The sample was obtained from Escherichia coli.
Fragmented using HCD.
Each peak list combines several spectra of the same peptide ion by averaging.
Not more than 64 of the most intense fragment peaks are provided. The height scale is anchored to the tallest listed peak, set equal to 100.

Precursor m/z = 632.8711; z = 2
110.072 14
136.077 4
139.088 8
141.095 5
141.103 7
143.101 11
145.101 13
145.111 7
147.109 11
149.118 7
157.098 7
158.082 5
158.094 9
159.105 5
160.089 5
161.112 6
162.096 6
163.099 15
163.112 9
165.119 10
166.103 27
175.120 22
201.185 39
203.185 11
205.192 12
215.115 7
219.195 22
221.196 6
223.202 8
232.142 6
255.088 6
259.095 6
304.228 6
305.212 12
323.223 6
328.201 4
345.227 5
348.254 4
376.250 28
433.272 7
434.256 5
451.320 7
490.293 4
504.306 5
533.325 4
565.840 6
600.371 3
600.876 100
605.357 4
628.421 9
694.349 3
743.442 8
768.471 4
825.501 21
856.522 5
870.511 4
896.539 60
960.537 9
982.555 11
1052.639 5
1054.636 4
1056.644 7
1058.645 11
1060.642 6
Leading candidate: [iTRAQ8plex]-AGGM[Oxidation]GLILGR, secure
PTMs: an iTRAQ 8-plex tag on the N-terminus and oxidation on M4
Chemical formula: C47[13C]7H97N16[15N]O15S
Explained intensity: 36%
Backbone bonds with an ion: 8 of 9
Source protein: Fructose-bisphosphate aldolase class 1 (fbaB, P0A991)
Position in protein: 312-321
Organism: Escherichia coli
Order not fixed by the main ion series: none
Marked peaks:
600.88	parent-CH4SO++
376.25	b1
175.12	y1
825.50	y9-CH4SO
305.21	cleaved tag
158.09	y1-NH3
628.42	y6
743.44	b6-CH4SO
433.27	b2
215.12	y2-NH3
232.14	y2
856.52	b7-CH4SO
345.23	y3
768.47	y8-CH4SO
328.20	y3-NH3
348.25	a1
490.29	b3
694.35	b5